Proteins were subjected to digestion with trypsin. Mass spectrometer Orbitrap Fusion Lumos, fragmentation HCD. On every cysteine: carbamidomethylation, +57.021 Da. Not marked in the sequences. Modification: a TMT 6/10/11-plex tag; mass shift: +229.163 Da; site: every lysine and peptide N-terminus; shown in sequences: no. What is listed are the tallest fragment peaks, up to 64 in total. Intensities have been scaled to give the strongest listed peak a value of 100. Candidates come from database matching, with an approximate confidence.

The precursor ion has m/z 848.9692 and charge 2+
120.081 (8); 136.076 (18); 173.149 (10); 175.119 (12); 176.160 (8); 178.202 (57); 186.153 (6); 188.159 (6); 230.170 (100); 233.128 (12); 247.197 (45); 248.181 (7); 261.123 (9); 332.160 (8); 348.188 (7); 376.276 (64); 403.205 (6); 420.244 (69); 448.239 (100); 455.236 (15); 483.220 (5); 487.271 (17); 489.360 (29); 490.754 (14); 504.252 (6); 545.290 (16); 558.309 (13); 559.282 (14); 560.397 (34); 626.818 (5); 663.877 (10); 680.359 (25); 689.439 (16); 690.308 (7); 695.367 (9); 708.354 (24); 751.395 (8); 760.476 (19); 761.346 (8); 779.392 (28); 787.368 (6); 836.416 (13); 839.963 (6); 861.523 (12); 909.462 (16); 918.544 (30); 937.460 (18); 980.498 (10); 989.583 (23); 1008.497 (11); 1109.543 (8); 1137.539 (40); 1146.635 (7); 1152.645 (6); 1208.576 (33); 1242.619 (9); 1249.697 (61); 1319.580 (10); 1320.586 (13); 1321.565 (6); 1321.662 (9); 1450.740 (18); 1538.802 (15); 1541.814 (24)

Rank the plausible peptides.
W[+31.9898]PYAGTAEAIK
Estimated confidence: high

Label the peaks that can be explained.
| m/z | ion |
|---|---|
| 136.076 | immonium Y |
| 230.170 | whole tag |
| 233.128 | PY-CO internal |
| 261.123 | PY internal |
| 332.160 | PYA internal |
| 376.276 | y1 |
| 420.244 | a1 |
| 448.239 | b1 |
| 489.360 | y2 |
| 545.290 | b2 |
| 560.397 | y3 |
| 680.359 | a3 |
| 689.439 | y4 |
| 708.354 | b3 |
| 751.395 | a4 |
| 760.476 | y5 |
| 779.392 | b4 |
| 836.416 | b5 |
| 839.963 | p-H2O 2+ |
| 861.523 | y6 |
| 909.462 | a6 |
| 918.544 | y7 |
| 937.460 | b6 |
| 980.498 | a7 |
| 989.583 | y8 |
| 1008.497 | b7 |
| 1109.543 | a8 |
| 1137.539 | b8 |
| 1152.645 | y9 |
| 1208.576 | b9 |
| 1249.697 | y10 |
| 1321.662 | b10 |

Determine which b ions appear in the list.
b1, b2, b3, b4, b5, b6, b7, b8, b9 and b10.

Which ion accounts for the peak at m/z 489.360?
The m/z 489.360 peak is y2, meaning the last 2 residues (IK), charge 1+.

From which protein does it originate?
Glutamine amidotransferase-like class 1 domain-containing protein 3, mitochondrial (Gatd3, Q9D172), residues 202 to 212; it is shared, with other genes numbering 1.